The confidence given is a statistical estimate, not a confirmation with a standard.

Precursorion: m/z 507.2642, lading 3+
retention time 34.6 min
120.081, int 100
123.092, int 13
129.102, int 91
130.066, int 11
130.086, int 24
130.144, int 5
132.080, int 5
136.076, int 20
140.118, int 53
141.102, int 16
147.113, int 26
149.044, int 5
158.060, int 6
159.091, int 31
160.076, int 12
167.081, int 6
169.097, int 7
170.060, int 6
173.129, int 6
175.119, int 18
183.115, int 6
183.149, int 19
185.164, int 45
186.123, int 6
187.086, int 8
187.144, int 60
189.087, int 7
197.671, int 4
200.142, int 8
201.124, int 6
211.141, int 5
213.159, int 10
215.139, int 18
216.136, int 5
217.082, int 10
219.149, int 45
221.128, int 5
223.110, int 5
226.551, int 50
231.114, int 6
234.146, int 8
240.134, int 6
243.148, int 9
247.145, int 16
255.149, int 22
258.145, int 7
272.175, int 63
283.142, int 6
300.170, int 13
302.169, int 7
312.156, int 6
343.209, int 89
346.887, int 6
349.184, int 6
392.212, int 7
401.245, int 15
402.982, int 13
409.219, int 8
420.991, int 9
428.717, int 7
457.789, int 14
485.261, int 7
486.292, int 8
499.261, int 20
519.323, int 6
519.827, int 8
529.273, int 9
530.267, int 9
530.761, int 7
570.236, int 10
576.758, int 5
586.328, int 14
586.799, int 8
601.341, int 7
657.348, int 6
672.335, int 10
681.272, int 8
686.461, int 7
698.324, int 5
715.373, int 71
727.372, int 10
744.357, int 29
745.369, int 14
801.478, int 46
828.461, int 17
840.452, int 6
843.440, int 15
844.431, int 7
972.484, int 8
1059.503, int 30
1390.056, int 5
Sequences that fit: {"VFTLSEVSQHSSAK": 0.99}
Elemental formula: C66H106N18O23
Monoisotopic mass: 1518.7678 Da
Error: +1.9 ppm
Matched intensity: 28%
Protein: Cytochrome B5 isoform D (CYTB5-D, Q9ZWT2)
Protein positions: 7-20
Organism: Arabidopsis thaliana
Order not fixed by the main ion series: V1-F2, S8-Q9, S11-A13
Fragment ions: 120.081 is immonium F, 129.102 is y1-H2O, 130.086 is y1-NH3, 147.113 is y1, 201.124 is y2-NH3, 219.149 is a2, 247.145 is b2, 302.169 is int TLS, 392.212 is y4, 529.273 is y5, 530.267 is y10(2+), 586.799 is y11(2+), 744.357 is y7, 843.440 is y8, 972.484 is y9, 1059.503 is y10

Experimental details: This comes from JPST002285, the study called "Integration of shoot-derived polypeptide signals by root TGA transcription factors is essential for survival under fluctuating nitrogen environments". The sample was taken from Arabidopsis thaliana. The digestion used trypsin. Spectra were acquired by HCD fragmentation; the instrument was Orbitrap Exploris 480.